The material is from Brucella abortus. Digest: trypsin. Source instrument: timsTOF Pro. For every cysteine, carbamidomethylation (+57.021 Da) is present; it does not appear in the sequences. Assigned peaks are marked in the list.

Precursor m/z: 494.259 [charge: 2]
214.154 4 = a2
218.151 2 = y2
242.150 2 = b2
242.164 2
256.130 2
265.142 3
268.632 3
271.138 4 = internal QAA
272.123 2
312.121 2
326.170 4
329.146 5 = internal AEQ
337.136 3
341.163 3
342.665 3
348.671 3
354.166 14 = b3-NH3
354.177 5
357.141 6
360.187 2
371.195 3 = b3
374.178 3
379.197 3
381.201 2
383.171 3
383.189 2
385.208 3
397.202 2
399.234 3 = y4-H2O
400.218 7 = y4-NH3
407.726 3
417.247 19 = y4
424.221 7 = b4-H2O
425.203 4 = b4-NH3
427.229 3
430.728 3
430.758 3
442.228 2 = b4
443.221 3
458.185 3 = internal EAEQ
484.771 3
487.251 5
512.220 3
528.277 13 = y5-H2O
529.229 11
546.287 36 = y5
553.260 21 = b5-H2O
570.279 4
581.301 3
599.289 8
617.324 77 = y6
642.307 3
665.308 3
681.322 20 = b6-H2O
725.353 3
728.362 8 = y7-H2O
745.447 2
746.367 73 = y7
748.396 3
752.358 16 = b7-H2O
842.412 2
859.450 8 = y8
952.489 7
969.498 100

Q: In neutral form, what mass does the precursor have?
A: Mass (neutral) 986.503 Da, computed as (m/z − 1.00728) × 2.

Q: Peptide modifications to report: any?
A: Nope.

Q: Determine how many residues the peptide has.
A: 9 residues in total.

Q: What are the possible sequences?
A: QLEAEQAAK
Probability: 0.99